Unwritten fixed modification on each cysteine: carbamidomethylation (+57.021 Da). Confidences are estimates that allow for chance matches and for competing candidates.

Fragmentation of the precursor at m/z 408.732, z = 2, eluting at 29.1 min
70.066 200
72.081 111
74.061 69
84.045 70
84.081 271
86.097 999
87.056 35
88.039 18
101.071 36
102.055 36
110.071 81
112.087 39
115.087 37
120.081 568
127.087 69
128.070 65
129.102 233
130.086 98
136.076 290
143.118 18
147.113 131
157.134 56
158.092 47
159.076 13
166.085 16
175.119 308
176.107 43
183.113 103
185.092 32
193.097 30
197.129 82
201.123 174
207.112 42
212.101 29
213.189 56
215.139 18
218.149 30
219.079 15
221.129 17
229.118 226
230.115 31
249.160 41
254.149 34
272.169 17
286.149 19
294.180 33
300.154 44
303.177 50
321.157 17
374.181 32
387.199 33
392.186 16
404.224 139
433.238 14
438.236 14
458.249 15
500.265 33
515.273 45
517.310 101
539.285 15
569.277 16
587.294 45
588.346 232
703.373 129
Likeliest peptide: LDALTQR
Conf.: almost certain
Molecular formula: C34H61N11O12
Calculated monoisotopic mass: 815.4501 Da
Bonds covered: 6 of 6
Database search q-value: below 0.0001
Precursor neutral mass: 815.449 Da
Stretches of unproven order: none
Explained peaks:
  74.061 T immonium
  84.045 Q-NH3 immonium
  86.097 L/I immonium
  88.039 D immonium
  101.071 Q immonium
  112.087 R-NH3 immonium
  158.092 y1-NH3
  175.119 y1
  197.129 int LT-H2O
  201.123 a2
  212.101 int TQ-H2O
  215.139 int LT
  229.118 b2
  230.115 int TQ
  286.149 y2-NH3
  300.154 b3
  303.177 y2
  387.199 y3-NH3
  404.224 y3
  517.310 y4
  588.346 y5
  703.373 y6

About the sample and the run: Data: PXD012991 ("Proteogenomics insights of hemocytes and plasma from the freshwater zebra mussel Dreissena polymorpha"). The sample was prepared from Dreissena polymorpha. The digest was prepared with trypsin. MS used: Q Exactive.